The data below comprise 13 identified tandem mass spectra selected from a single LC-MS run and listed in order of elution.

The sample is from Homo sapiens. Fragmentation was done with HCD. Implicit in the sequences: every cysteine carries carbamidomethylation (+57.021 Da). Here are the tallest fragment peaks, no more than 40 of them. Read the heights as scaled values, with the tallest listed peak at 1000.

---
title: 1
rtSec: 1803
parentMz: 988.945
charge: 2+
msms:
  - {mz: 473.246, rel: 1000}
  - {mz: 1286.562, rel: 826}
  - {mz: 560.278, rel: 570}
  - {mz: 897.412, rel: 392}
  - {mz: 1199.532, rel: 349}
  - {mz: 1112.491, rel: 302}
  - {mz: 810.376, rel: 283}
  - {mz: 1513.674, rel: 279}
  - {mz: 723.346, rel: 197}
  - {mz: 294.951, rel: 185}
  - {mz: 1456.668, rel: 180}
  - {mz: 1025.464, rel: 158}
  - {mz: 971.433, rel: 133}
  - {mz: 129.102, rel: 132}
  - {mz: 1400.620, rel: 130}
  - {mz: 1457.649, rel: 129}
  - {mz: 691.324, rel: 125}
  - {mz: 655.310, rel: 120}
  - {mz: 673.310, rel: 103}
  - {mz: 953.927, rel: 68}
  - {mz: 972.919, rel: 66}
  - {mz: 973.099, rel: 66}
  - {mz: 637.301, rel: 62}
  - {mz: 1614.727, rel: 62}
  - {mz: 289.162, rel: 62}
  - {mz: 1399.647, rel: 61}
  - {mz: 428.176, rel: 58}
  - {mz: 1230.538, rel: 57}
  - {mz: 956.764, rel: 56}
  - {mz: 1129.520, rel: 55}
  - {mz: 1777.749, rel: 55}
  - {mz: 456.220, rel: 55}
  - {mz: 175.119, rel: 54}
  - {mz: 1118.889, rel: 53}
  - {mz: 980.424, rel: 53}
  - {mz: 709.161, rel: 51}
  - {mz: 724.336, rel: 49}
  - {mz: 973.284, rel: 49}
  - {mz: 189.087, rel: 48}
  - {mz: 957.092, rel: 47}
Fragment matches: y4 (473.25), y12 (1286.56), y5 (560.28), y8 (897.41), y11 (1199.53), y10 (1112.49), y7 (810.38), y15 (1513.67), y6 (723.35), y14 (1456.67), y9 (1025.46), b8 (691.32), b8-H2O (673.31), y16 (1614.73), y2 (289.16), y13 (1399.65), y4-NH3 (456.22), y1 (175.12), prec-NH3^2+ (980.42), b2 (189.09)
Ranked matches:
1. TSSSTGGLSSSQSSYSPSNR, confident, 99%
Formula: C77H125N25O36

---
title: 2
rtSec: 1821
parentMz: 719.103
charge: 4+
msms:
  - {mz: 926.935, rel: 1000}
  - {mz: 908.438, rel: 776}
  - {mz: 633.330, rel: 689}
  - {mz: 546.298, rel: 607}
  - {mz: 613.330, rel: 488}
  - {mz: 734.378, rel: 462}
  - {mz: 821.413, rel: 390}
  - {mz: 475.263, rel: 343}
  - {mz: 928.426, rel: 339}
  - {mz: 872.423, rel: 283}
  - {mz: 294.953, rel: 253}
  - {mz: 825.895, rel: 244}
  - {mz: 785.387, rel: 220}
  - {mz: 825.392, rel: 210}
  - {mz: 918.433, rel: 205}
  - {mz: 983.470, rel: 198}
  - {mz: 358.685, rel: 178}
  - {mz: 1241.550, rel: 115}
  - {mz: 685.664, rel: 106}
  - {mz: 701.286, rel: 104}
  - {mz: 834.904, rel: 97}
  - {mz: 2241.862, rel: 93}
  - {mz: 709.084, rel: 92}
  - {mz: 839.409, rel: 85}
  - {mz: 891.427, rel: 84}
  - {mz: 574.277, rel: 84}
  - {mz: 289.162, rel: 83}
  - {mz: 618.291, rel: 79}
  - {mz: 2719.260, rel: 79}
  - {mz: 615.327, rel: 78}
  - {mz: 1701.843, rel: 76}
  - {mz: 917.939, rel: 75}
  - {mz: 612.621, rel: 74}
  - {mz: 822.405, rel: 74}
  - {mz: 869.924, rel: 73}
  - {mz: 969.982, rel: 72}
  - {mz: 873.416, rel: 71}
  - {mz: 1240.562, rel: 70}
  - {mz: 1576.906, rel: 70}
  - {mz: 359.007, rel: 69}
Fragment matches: b19^2+ (926.94), y9 (908.44), y6 (633.33), y5 (546.30), b6 (613.33), y7 (734.38), y8 (821.41), y4 (475.26), b16-NH3^2+ (825.90), b16-H2O^2+ (825.39), b19-NH3^2+ (918.43), b20^2+ (983.47), y7-H2O^2+ (358.69), b8 (839.41), y9-NH3 (891.43), y2 (289.16), b19^3+ (618.29), y6-H2O (615.33), b19-H2O^2+ (917.94), b8-NH3 (822.41), b17^2+ (869.92)
Ranked matches:
1. KVNEAAPEKPQDDSGTAGGISSTSASVNR, probable, 90%
Formula: C116H193N37O48

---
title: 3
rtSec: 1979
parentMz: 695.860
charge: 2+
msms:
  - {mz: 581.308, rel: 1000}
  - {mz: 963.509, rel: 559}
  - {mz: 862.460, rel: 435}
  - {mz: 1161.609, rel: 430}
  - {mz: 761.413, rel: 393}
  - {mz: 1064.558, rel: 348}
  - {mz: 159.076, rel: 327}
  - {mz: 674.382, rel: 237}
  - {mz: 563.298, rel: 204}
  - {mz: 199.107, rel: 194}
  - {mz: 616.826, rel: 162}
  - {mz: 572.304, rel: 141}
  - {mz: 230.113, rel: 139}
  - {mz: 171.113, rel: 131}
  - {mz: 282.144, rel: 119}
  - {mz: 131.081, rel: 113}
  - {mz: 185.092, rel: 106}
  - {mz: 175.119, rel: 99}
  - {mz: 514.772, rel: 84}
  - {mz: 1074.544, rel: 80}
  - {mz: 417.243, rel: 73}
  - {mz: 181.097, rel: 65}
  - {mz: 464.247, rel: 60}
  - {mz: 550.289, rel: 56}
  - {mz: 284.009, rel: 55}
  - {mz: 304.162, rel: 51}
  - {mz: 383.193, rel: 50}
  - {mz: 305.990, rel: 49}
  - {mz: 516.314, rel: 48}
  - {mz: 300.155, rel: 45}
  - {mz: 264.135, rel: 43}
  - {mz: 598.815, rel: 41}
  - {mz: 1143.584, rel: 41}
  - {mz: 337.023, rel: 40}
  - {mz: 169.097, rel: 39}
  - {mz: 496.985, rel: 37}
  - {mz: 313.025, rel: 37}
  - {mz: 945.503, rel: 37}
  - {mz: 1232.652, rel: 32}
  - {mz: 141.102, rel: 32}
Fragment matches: y11^2+ (581.31), y9 (963.51), y8 (862.46), y11 (1161.61), y7 (761.41), y10 (1064.56), b2 (159.08), y6 (674.38), int(PT) (199.11), y12^2+ (616.83), y11-H2O^2+ (572.30), b3 (230.11), int(PT-CO) (171.11), int(PTT-H2O) (282.14), a2 (131.08), y1 (175.12), y3 (417.24), int(PT-H2O) (181.10), y2 (304.16), y4 (516.31), int(PTT) (300.16), int(AP) (169.10), y9-H2O (945.50), y12 (1232.65), int(AP-CO) (141.10)
Ranked matches:
1. SAAPTTTSGTVLER, confident, 99%
Formula: C57H99N17O23

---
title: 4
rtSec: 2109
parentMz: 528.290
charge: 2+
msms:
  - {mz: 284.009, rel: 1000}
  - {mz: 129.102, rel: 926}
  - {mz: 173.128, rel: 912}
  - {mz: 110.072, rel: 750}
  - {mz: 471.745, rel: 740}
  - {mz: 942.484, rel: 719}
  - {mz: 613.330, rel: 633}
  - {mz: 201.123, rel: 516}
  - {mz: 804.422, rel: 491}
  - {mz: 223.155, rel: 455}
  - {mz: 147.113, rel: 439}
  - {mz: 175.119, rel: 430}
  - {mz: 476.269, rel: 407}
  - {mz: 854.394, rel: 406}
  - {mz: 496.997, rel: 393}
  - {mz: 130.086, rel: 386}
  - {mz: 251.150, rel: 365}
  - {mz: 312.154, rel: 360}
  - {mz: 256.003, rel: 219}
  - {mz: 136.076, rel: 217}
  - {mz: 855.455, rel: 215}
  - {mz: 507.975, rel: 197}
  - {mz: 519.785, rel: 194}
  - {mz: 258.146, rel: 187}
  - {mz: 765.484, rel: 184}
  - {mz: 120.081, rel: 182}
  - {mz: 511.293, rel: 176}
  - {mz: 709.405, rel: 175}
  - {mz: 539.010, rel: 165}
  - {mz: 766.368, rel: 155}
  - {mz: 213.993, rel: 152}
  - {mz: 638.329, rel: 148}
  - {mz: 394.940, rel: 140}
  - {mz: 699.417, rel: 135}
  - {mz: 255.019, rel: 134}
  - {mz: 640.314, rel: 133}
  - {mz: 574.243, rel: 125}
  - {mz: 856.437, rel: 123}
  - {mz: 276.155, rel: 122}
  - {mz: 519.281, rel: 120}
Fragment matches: y1-H2O (129.10), a2 (173.13), Imm-H (110.07), y8^2+ (471.75), y8 (942.48), y5 (613.33), b2 (201.12), int(LH-CO) (223.16), y1 (147.11), y4 (476.27), y1-NH3 (130.09), int(LH) (251.15), b3-H2O (312.15), y7 (855.46), y2-H2O (258.15), y2 (276.16), prec-H2O^2+ (519.28)
Ranked matches:
1. LSELHTVEK, confident, 99%
Formula: C46H78N12O16

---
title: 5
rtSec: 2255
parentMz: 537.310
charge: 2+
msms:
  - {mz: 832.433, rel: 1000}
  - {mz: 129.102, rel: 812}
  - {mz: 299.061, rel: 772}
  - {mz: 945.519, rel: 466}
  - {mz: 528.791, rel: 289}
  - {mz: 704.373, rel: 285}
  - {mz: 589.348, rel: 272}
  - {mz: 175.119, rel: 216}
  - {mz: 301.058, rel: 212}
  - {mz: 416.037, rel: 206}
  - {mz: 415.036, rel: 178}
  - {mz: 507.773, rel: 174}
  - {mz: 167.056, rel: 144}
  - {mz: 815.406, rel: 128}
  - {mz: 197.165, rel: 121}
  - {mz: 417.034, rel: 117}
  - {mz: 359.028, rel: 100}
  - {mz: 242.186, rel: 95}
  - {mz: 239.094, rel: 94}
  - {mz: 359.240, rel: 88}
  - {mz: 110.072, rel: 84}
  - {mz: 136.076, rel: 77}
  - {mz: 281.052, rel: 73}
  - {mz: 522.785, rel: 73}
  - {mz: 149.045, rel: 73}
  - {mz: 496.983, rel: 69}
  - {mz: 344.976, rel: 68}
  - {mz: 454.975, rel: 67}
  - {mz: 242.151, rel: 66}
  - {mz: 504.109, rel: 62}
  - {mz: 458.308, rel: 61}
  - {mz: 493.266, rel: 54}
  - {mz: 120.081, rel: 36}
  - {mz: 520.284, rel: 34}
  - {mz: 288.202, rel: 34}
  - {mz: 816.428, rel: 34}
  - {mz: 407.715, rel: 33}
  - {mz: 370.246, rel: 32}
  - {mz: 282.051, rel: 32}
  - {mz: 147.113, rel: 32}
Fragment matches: y7 (832.43), y8 (945.52), prec-NH3^2+ (528.79), y6 (704.37), y5 (589.35), y1 (175.12), y7-NH3 (815.41), b2 (242.19), y3 (359.24), int(IQ) (242.15), y4 (458.31), y2 (288.20), y7-H2O^2+ (407.72), b3 (370.25)
Ranked matches:
1. KIQDMVAIR, confident, 99%
Formula: C46H84N14O13S

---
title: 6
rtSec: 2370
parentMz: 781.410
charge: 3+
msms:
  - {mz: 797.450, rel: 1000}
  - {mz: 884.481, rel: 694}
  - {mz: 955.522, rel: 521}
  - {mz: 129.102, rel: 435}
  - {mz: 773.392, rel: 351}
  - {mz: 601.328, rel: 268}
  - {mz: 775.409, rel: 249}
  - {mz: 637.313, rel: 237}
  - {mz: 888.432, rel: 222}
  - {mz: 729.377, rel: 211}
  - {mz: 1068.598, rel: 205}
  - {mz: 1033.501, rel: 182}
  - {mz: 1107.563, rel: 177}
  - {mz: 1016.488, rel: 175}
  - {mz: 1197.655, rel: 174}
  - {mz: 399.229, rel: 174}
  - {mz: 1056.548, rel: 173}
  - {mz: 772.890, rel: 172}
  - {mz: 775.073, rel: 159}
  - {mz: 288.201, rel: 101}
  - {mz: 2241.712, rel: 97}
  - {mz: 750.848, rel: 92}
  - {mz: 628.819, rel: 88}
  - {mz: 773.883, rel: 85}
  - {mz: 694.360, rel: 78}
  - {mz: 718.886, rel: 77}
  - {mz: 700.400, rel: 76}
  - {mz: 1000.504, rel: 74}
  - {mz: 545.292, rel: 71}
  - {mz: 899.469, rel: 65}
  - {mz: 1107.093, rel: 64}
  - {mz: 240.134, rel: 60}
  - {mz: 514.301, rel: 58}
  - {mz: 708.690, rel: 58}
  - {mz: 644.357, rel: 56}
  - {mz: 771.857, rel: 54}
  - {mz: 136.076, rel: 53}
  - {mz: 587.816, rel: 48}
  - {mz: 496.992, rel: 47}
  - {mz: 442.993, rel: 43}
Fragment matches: y7 (797.45), y8 (884.48), y9 (955.52), b7 (773.39), y5 (601.33), prec-NH3^3+ (775.41), b11^2+ (637.31), b8 (888.43), b13^2+ (729.38), y10 (1068.60), b9 (1016.49), y11 (1197.66), y7^2+ (399.23), y19^2+ (1056.55), b14^2+ (772.89), prec-H2O^3+ (775.07), y2 (288.20), y13-NH3^2+ (718.89), y6 (700.40), b5 (545.29), y4 (514.30), b6 (644.36)
Ranked matches:
1. KTLSDVEDQKELASPVSPELR at M+1, probable, 90%
Formula: C100H169N27O37

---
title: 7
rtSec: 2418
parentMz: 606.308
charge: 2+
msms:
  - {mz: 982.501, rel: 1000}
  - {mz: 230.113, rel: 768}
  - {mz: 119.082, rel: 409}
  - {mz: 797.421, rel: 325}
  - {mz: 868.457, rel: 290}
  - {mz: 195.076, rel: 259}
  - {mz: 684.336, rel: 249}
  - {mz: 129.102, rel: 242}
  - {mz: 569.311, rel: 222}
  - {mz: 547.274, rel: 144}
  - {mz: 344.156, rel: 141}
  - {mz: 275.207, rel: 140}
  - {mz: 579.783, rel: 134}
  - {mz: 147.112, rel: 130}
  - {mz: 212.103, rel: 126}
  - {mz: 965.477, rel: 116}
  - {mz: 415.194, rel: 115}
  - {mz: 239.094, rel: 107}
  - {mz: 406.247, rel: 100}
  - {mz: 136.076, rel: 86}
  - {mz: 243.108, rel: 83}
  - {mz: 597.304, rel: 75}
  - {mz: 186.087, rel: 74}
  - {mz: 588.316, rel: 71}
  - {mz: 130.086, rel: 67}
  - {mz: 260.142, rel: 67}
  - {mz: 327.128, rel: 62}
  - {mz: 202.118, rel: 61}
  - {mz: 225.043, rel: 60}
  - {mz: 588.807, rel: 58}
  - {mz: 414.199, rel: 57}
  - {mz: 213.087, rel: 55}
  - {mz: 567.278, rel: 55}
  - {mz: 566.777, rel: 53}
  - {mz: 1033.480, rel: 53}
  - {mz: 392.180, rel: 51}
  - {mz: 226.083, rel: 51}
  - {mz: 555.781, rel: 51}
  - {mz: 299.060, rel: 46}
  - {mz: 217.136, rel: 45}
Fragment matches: y8 (982.50), b2 (230.11), y6 (797.42), y7 (868.46), y5 (684.34), y1-H2O (129.10), y4 (569.31), y9-NH3^2+ (547.27), b3 (344.16), y2 (275.21), y1 (147.11), b2-H2O (212.10), y8-NH3 (965.48), b4 (415.19), y3 (406.25), Imm-Y (136.08), int(QN) (243.11), prec-H2O^2+ (597.30), int(NA) (186.09), y1-NH3 (130.09), int(MK) (260.14), b3-NH3 (327.13), a2 (202.12), int(NALD) (414.20), b2-NH3 (213.09), int(LDY) (392.18), y9^2+ (555.78)
Ranked matches:
1. TQNALDYMKK, confident, 99%
Formula: C52H86N14O17S

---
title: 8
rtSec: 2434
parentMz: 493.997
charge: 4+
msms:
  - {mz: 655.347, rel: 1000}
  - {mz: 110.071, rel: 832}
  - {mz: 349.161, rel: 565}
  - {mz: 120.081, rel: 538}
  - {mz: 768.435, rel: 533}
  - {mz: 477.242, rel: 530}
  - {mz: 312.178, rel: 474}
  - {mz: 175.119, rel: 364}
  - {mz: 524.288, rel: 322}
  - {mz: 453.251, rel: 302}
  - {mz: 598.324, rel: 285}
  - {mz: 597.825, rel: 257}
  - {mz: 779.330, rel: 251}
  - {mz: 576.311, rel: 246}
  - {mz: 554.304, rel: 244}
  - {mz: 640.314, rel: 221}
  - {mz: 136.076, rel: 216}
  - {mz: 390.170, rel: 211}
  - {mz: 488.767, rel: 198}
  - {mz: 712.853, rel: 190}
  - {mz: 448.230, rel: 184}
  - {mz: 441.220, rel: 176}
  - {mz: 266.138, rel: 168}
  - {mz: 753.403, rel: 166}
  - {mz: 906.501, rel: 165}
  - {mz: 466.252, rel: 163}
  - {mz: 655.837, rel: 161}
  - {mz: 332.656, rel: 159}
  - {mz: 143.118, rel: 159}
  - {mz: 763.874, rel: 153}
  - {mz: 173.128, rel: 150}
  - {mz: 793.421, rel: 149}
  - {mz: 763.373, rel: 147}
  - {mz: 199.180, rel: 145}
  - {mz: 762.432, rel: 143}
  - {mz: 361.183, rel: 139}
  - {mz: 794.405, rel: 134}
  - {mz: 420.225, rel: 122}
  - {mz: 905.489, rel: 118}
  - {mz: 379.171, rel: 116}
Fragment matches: y5 (655.35), Imm-H (110.07), b3 (349.16), Imm-F (120.08), y6 (768.44), y2 (312.18), y1 (175.12), y9^2+ (524.29), y7^2+ (453.25), y10^2+ isotope (598.32), y10^2+ (597.83), b7 (779.33), y4 (554.30), b7^2+ (390.17), y8^2+ (488.77), y12^2+ (712.85), b4 (448.23), y3 (441.22), b5-H2O^2+ (266.14), b6^2+ (332.66), y13^2+ isotope (763.87), y13^2+ (763.37), y7 (905.49)
Ranked matches:
1. PNHVTDDFAAHLTLEHR, confident, 99%
Formula: C86H129N27O27

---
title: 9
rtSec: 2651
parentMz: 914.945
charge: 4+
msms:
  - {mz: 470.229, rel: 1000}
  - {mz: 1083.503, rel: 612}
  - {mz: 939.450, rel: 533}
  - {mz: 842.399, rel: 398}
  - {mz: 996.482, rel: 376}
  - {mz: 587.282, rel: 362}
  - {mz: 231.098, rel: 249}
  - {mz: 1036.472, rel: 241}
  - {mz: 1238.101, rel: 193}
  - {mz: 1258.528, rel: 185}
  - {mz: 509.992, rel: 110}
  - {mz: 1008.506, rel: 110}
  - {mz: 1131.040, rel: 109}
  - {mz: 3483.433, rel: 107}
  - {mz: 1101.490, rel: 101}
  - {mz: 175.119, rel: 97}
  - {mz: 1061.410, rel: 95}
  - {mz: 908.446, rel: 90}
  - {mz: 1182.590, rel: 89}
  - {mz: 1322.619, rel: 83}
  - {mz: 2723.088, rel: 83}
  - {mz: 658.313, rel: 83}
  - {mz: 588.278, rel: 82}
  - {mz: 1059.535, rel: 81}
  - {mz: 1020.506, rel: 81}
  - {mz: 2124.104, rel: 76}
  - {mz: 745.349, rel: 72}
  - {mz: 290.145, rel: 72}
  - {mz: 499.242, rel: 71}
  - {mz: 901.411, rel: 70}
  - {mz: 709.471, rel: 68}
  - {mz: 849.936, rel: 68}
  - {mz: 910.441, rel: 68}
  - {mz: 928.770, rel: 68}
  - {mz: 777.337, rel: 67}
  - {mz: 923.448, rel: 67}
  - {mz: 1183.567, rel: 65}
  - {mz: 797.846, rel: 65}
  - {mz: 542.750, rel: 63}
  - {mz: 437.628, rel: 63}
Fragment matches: y9^2+ (470.23), y11 (1083.50), y9 (939.45), y8 (842.40), y10 (996.48), y5 (587.28), b22^2+ (1238.10), b18^2+ (1008.51), y1 (175.12), y12 (1182.59), b24-NH3^2+ (1322.62), y6 (658.31), y7 (745.35), y2 (290.15), b15^2+ (849.94), prec-H2O^4+ (910.44), b16^2+ (923.45)
Ranked matches:
1. PLKNQDEINKNVM(+15.99)SAFGLTDDQVSGPPSAPAEDR, probable, 90%
Formula: C154H246N44O57S

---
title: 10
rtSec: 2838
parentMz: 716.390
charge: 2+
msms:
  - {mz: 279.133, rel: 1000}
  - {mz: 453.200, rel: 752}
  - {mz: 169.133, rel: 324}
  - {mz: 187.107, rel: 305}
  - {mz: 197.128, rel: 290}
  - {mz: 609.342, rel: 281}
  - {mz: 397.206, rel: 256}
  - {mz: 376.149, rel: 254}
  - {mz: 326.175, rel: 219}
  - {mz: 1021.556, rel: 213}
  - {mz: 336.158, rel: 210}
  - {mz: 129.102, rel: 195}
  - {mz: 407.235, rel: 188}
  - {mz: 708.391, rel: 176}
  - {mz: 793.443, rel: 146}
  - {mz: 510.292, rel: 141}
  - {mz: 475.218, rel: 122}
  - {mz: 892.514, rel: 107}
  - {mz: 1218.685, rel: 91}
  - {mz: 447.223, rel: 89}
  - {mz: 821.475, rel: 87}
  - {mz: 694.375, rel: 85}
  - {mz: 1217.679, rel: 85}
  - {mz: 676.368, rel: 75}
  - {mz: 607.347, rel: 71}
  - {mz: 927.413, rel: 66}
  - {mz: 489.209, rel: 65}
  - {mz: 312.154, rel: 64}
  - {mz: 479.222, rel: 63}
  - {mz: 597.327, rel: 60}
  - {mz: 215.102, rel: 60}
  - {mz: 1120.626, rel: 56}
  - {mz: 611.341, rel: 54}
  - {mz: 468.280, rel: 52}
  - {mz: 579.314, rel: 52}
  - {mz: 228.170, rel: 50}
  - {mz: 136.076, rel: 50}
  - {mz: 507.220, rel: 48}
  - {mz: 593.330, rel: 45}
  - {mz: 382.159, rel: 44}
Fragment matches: y2 (279.13), int(VP-CO) (169.13), a2 (187.11), int(VP) (197.13), y11^2+ (609.34), int(PVEA) (397.21), y9 (1021.56), y6 (708.39), int(PVEAL) (510.29), y8 (892.51), y11 isotope (1218.69), y7 (821.48), y11 (1217.68), y5 (607.35), b3 (312.15), b2 (215.10), y10 (1120.63), int(PVEALT) (611.34), int(VK) (228.17), Imm-Y (136.08)
Ranked matches:
1. DVPVEALTTVKPY, confident, 99%
Formula: C66H106N14O21

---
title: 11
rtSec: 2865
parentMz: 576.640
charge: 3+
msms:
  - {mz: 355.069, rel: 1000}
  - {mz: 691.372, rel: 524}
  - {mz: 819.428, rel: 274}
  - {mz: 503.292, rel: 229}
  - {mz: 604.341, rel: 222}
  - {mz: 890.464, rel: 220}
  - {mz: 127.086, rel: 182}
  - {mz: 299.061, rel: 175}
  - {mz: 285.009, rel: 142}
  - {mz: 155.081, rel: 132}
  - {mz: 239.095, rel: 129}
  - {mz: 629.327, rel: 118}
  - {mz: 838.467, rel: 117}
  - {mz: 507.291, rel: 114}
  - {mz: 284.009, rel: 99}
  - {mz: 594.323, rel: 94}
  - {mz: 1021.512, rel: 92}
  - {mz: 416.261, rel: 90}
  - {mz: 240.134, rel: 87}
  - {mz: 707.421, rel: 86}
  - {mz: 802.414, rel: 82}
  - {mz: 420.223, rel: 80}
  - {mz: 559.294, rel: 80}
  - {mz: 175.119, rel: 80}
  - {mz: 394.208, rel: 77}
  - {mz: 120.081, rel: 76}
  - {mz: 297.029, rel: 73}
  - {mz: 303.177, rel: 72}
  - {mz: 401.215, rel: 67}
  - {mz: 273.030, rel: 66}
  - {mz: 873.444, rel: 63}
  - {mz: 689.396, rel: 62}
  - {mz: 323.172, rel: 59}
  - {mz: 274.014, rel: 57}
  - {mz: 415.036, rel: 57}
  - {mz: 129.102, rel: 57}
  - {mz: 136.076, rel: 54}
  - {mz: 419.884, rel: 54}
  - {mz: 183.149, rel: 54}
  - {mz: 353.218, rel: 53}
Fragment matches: y6 (691.37), y7 (819.43), y4 (503.29), y5 (604.34), y8 (890.46), a2 (127.09), b2 (155.08), b6 (507.29), b7 (594.32), y9 (1021.51), y3 (416.26), int(PAA) (240.13), y1 (175.12), b5 (394.21), y2 (303.18), y7-H2O^2+ (401.22), y8-NH3 (873.44), b8-H2O (689.40), b4 (323.17), int(PAAL) (353.22)
Ranked matches:
1. GPPAALSIMAQSTSIQR, confident, 99%
Formula: C73H126N22O24S

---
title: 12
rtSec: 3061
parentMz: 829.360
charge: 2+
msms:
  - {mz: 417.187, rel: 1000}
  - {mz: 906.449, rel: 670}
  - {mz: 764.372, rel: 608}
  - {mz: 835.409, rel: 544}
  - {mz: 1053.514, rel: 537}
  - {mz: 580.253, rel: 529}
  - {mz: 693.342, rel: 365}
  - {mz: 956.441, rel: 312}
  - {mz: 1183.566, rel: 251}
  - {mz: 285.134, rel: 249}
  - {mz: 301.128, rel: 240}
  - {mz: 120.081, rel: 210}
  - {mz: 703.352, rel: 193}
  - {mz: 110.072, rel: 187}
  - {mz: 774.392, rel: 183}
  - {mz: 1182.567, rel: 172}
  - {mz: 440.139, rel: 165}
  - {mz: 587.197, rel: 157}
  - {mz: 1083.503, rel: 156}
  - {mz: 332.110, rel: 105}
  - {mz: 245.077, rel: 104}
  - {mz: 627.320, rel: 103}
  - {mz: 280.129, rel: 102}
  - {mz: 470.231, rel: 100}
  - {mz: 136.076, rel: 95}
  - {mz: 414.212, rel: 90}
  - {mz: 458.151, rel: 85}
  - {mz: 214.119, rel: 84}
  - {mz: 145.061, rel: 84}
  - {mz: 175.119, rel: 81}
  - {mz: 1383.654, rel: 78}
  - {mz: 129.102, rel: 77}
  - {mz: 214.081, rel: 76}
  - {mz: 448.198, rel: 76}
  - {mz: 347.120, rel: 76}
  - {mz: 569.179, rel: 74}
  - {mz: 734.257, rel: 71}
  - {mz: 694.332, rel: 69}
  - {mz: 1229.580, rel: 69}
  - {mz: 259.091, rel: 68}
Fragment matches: y3 (417.19), y8 (906.45), y6 (764.37), y7 (835.41), y9 (1053.51), y4 (580.25), y5 (693.34), y10 isotope (1183.57), int(HF) (285.13), int(YH) (301.13), Imm-F (120.08), Imm-H (110.07), y10 (1182.57), b6-H2O (587.20), int(SDE) (332.11), int(DE) (245.08), y2 (280.13), Imm-Y (136.08), int(LYH) (414.21), b5-H2O (458.15), int(AAA) (214.12), b2 (145.06), b3-H2O (214.08), int(YHF) (448.20), b4 (347.12), b7-H2O (734.26), int(EE) (259.09)
Ranked matches:
1. GSSDEEFAAALYHFN, confident, 99%
Formula: C74H100N18O26

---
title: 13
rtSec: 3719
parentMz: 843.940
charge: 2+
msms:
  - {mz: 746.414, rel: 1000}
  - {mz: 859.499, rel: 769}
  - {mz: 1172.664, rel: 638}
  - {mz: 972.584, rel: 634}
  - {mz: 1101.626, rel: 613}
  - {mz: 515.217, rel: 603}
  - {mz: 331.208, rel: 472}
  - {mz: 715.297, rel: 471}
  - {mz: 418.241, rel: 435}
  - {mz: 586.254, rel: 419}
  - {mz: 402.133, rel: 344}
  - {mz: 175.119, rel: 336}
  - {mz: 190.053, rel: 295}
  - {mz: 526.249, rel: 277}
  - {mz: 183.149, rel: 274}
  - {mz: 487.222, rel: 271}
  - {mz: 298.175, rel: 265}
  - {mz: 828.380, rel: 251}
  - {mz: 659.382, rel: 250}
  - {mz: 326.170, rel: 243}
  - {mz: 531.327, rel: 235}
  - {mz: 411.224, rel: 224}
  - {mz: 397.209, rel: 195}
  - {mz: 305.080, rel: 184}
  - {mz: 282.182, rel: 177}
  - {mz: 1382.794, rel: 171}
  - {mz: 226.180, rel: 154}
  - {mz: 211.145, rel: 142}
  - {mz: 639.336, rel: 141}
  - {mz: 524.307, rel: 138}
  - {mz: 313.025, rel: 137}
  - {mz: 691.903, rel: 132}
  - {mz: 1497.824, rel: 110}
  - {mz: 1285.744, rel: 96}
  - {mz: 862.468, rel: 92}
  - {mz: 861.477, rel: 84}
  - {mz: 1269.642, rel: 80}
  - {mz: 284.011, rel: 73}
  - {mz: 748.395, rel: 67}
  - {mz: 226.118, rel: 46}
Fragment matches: y7 (746.41), y8 (859.50), y11 (1172.66), y9 (972.58), y10 (1101.63), b4 (515.22), y3 (331.21), b6 (715.30), y4 (418.24), b5 (586.25), b3 (402.13), y1 (175.12), b1 (190.05), int(PI-CO) (183.15), a4 (487.22), b7 (828.38), y6 (659.38), int(DPI) (326.17), y5 (531.33), int(PIAE) (411.22), int(DPIA) (397.21), b2 (305.08), int(PIA) (282.18), y13 (1382.79), int(PI) (211.15), int(PIAEL) (524.31), y13^2+ (691.90), y14 (1497.82), y12 (1285.74), b11 (1269.64)
Ranked matches:
1. (+42.01)-M(+15.99)DPIAELLSQLSGVR, confident, 99%
Formula: C72H123N19O25S